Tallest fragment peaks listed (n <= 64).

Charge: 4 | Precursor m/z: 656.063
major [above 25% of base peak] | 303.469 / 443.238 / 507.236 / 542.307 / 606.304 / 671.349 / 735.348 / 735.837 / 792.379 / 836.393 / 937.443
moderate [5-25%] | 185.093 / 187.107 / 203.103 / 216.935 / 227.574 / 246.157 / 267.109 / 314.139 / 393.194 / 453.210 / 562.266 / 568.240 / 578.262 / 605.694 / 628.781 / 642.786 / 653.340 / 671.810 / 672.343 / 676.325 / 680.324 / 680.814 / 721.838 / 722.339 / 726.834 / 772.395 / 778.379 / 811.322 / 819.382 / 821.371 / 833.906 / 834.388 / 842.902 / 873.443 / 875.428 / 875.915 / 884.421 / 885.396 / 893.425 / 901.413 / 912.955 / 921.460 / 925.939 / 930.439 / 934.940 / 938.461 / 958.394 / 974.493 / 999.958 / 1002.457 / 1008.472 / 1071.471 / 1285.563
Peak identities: 246.157 y2 +AR, 393.194 y3 +M(+15.99), 507.236 y4 +N, 606.304 y5 +V, 735.348 y6 +E, 836.393 y7 +T, 937.443 y8 +T, 187.107 b2 +SV, 453.210 b4 +EH, 568.240 b5 +D, 811.322 b7 +QD, 958.394 b8 +F, 1071.471 b9 +L, 671.810 b11++ +RD, 735.837 b12++ +Q, 792.379 b13++ +I, 842.902 b14++ +T, 562.266 b14+++, 893.425 b15++ +T, 1008.472 b17++ +TE, 443.238 y4-CH4SO, 542.307 y5-CH4SO, 671.349 y6-CH4SO, 772.395 y7-CH4SO, 873.443 y8-CH4SO, 974.493 y9-CH4SO, 726.834 b12-H2O++, 833.906 b14-H2O++, 834.388 b14-NH3++, 884.421 b15-H2O++, 934.940 b16-H2O++, 999.958 b17-NH3++, 185.093 int(TT-H2O), 203.103 int(TT), 267.109 int(EH)
Rank 1: SVEHDQDFLRDQITTTEVNM(+15.99)AR (confident, 99%)
Share of listed intensity explained: 77%; Backbone bonds with an ion: 16 of 21; Species: Drosophila melanogaster; Measured neutral mass: 2620.223 Da; Order not fixed by the main ion series: S1-V2, E3-H4, Q6-D7, R10-D11, A21-R22

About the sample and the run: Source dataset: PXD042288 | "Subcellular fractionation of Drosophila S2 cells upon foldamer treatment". Source organism: Drosophila melanogaster. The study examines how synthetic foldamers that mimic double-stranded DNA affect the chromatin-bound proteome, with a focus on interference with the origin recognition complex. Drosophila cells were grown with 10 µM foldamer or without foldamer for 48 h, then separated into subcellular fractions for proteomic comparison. Sample details: material: cultured cells; medium: Schneider's Drosophila medium; time: 48 h. Proteolysis was carried out with trypsin. MS instrument: Q Exactive HF | fragmentation: HCD.